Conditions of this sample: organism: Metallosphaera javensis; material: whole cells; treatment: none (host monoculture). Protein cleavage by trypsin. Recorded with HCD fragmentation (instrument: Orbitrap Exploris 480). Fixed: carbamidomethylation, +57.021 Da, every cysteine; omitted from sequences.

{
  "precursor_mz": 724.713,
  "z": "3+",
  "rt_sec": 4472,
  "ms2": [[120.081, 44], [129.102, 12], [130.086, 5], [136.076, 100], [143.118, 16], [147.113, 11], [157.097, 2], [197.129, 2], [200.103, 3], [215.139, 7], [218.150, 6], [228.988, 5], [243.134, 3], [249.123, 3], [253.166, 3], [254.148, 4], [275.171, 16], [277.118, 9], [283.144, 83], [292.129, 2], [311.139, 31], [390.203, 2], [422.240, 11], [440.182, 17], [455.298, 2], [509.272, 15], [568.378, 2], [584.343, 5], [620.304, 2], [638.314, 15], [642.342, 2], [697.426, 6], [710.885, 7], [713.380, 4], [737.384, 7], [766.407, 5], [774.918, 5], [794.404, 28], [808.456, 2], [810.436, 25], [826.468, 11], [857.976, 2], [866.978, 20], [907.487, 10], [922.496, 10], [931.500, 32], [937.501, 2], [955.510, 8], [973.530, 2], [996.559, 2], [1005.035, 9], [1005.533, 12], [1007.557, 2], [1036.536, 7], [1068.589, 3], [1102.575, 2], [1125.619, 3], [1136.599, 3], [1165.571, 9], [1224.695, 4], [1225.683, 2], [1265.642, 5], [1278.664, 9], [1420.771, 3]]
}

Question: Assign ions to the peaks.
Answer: y1 147.11 | y2 218.15 | y3 275.17 | y4 422.24 | y13 1420.77 | y13²⁺ 710.89 | y14²⁺ 774.92 | y15²⁺ 810.44 | y16²⁺ 866.98 | y17²⁺ 931.50 | y18²⁺ 1005.04 | b2 311.14 | b3 440.18 | y1-H2O 129.10 | y1-NH3 130.09 | y14-NH3²⁺ 766.41 | y16-H2O²⁺ 857.98 | y17-H2O²⁺ 922.50 | a2 283.14 | internal-GV 157.10 | internal-AQ 200.10 | internal-EI-CO 215.14 | internal-EI 243.13 | internal-TF 249.12 | internal-FE 277.12 | internal-FEI 390.20 | imm. F 120.08 | imm. Y 136.08 | y18²⁺ M+1 1005.53

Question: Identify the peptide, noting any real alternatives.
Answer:
1. YFEIAQKLEELGVETFGAK (near certain)

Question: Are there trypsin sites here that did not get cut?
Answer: 1 missed: after K7.

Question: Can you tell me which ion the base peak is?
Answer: Assignment for m/z 136.076: imm. Y, i.e. the immonium ion of tyrosine.